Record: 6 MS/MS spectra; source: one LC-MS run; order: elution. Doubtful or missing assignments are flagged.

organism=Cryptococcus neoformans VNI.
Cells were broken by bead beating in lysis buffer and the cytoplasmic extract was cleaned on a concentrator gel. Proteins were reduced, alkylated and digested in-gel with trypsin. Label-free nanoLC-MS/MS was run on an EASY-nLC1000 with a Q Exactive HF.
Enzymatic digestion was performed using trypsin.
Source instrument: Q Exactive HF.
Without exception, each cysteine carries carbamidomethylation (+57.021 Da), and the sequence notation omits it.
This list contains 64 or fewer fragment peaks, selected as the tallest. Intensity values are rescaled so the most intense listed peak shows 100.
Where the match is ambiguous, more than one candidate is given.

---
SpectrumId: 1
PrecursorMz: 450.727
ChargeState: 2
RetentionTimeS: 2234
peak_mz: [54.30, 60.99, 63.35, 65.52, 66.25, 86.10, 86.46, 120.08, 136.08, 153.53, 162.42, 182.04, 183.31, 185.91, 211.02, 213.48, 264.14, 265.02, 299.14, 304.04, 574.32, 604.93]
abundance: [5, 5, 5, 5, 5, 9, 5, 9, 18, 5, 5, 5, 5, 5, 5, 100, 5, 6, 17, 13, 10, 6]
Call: YYAGLADK [uncertain]
Neutral mass: 899.439 Da
Peak assignments:
136.08 → imm. Y
299.14 → a2
574.32 → y6
86.10 → imm. L/I

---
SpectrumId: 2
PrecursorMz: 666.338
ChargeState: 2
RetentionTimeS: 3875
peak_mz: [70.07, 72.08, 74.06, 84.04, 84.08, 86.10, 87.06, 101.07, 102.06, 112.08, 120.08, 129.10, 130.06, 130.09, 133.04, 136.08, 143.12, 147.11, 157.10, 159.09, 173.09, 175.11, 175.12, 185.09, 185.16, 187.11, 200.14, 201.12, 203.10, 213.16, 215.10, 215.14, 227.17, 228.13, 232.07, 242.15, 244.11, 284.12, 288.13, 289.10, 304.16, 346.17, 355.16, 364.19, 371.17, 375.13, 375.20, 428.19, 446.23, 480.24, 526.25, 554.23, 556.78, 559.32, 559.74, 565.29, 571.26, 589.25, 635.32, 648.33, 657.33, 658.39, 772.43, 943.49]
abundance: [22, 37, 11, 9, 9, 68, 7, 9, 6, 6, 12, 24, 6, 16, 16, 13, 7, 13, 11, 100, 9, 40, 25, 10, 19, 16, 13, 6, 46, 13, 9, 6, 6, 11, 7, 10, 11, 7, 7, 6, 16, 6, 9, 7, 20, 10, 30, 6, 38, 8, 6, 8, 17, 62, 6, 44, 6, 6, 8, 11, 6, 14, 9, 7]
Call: TTWGNNVLAAER [secure]
Formula: C57H90N18O19; Organism: Cryptococcus neoformans; Neutral mass: 1330.661 Da
Peak assignments:
159.09 → imm. W
86.10 → imm. L/I
559.32 → y5
203.10 → b2
565.29 → y10++
175.11 → a2
446.23 → y4
72.08 → imm. V
375.20 → y3
175.12 → y1
371.17 → b3-H2O
185.16 → internal VL-CO
556.78 → y10-NH3++
304.16 → y2
658.39 → y6
213.16 → internal VL
74.06 → a1
244.11 → internal WG
185.09 → b2-H2O
84.04 → imm. E-H2O
772.43 → y7
943.49 → y9
288.13 → internal TW
87.06 → imm. N
428.19 → b4-H2O
657.33 → precursor-H2O++
102.06 → imm. E

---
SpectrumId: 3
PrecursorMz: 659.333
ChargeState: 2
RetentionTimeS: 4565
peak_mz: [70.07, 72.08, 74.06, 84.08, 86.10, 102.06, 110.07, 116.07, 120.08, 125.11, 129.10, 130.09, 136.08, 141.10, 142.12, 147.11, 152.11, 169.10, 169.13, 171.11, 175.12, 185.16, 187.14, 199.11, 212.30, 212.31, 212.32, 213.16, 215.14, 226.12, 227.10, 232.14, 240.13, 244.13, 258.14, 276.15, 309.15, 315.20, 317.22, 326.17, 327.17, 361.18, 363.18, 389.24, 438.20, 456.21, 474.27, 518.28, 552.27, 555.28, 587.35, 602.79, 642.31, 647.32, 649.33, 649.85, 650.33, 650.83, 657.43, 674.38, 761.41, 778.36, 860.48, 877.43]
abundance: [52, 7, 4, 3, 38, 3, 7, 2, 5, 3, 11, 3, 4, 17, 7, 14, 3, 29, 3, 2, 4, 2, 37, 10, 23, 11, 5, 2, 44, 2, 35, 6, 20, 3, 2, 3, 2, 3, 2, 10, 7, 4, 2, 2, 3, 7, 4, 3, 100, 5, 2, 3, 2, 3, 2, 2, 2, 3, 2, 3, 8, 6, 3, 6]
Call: LTPEVMEEIEK [secure]
Formula: C57H96N12O21S; Organism: Cryptococcus neoformans; Neutral mass: 1316.651 Da
Peak assignments:
552.27 → y9++
70.07 → imm. P
215.14 → b2
86.10 → imm. L/I
187.14 → a2
227.10 → internal PE
147.11 → y1
129.10 → y1-H2O
326.17 → internal PEV
199.11 → internal TP
72.08 → imm. V
778.36 → y6
877.43 → y7
74.06 → imm. T
276.15 → y2
647.32 → y5
84.08 → imm. K-NH3
602.79 → y10++
102.06 → imm. E
650.83 → precursor-H2O++ iso1
130.09 → y1-NH3
518.28 → y4
258.14 → y2-H2O
389.24 → y3
650.33 → precursor-H2O++
171.11 → internal TP-CO

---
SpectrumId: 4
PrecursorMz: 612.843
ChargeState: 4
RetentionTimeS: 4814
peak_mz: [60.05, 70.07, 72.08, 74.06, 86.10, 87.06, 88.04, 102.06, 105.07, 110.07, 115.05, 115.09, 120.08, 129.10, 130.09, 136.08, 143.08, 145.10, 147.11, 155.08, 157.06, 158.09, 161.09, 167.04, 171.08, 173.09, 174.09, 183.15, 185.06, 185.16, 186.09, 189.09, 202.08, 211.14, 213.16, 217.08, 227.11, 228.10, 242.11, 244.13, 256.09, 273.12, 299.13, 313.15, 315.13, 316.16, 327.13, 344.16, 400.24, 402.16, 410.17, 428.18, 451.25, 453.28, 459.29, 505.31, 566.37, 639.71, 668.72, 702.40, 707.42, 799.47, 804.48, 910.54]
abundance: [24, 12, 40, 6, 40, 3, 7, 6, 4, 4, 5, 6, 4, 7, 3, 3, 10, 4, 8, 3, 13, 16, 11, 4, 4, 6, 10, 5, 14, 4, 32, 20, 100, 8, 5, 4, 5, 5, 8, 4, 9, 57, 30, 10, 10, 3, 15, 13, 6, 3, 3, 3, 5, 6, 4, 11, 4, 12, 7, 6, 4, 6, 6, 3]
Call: SNAATSPVGIHPSNVVITSLKLDK [probable]
Formula: C107H182N30O35; Organism: Cryptococcus neoformans; Neutral mass: 2447.343 Da
Peak assignments:
202.08 → b2
273.12 → b3
86.10 → imm. L/I
72.08 → imm. V
186.09 → internal NA
299.13 → internal PSN
60.05 → a1
189.09 → internal TS
158.09 → internal NA-CO
327.13 → b4-NH3
185.06 → b2-NH3
344.16 → b4
70.07 → imm. P
639.71 → y18+++
161.09 → internal TS-CO
143.08 → internal AA
174.09 → a2
256.09 → b3-NH3
147.11 → y1
88.04 → imm. D
668.72 → y19+++
129.10 → y1-H2O
115.09 → internal AA-CO
702.40 → y20+++
173.09 → internal AT
804.48 → y7
74.06 → y1++
213.16 → internal VI
145.10 → internal AT-CO
110.07 → imm. H
244.13 → y2-H2O
185.16 → internal VI-CO
171.08 → internal TS-H2O
707.42 → y13++
459.29 → y8++
155.08 → internal AT-H2O
316.16 → a4
130.09 → y1-NH3
428.18 → b5-NH3
910.54 → y17++
87.06 → imm. N

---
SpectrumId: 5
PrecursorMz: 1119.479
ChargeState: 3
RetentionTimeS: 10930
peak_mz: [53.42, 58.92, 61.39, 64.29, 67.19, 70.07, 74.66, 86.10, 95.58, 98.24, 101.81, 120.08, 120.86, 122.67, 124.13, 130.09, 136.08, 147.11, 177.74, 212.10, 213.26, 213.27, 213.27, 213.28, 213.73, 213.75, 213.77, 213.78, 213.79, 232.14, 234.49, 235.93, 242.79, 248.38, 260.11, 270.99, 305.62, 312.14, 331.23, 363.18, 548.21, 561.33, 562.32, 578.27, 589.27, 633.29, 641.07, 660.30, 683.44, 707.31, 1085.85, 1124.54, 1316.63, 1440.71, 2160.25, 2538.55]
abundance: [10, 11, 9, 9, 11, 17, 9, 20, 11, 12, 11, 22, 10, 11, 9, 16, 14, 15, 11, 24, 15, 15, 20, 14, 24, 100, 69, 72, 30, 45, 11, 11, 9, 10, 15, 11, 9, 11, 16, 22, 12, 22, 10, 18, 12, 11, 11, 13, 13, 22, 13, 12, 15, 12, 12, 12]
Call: DLMQTAFDSGINMFDNAEAYAAGESESQMGR [uncertain]
Neutral mass: 3355.415 Da
Peak assignments:
232.14 → y2
120.08 → imm. F
363.18 → y3
707.31 → y6
86.10 → imm. L/I
578.27 → y5
136.08 → imm. Y
660.30 → b6
589.27 → b5

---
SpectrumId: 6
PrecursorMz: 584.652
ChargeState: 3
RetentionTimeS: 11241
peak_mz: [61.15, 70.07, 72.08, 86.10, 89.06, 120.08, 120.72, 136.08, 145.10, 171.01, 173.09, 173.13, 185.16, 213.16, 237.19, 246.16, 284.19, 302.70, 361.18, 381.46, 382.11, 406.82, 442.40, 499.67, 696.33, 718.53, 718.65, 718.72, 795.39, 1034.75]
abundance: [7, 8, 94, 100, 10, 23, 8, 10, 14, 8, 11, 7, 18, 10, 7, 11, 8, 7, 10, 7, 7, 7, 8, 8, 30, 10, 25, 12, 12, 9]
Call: TAMAGLLSVLVSFTDAR [probable]
Formula: C77H130N20O24S; Organism: Cryptococcus neoformans; Neutral mass: 1750.934 Da
Peak assignments:
86.10 → imm. L/I
72.08 → imm. V
696.33 → y6
120.08 → imm. F
185.16 → internal VL-CO
145.10 → a2
795.39 → y7
173.09 → b2
246.16 → y2
213.16 → internal VL
361.18 → y3